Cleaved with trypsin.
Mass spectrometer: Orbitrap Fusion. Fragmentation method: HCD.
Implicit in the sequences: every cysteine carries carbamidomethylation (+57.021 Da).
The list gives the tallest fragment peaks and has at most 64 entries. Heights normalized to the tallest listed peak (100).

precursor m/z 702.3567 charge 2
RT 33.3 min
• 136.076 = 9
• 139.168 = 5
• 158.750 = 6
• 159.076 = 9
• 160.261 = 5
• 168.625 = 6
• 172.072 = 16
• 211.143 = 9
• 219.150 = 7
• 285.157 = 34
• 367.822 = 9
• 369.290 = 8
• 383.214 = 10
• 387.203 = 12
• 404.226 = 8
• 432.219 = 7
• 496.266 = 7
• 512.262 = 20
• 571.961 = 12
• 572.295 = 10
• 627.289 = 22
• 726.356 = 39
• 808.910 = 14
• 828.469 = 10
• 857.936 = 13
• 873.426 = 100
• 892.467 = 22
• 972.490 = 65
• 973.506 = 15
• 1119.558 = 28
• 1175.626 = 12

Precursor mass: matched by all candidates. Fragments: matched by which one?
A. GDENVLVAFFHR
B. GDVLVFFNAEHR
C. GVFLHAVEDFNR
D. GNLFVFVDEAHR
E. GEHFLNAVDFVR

Choice D, GNLFVFVDEAHR. Totals of matched b and y ions: 0 for A, 2 for B, 0 for C, 11 for D and 0 for E.

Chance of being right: 99%
Peak annotations: 172.072 (b2), 285.157 (b3), 383.214 (y3), 432.219 (b4), 512.262 (y4), 627.289 (y5), 726.356 (y6), 873.426 (y7), 892.467 (b8), 972.490 (y8), 1119.558 (y9)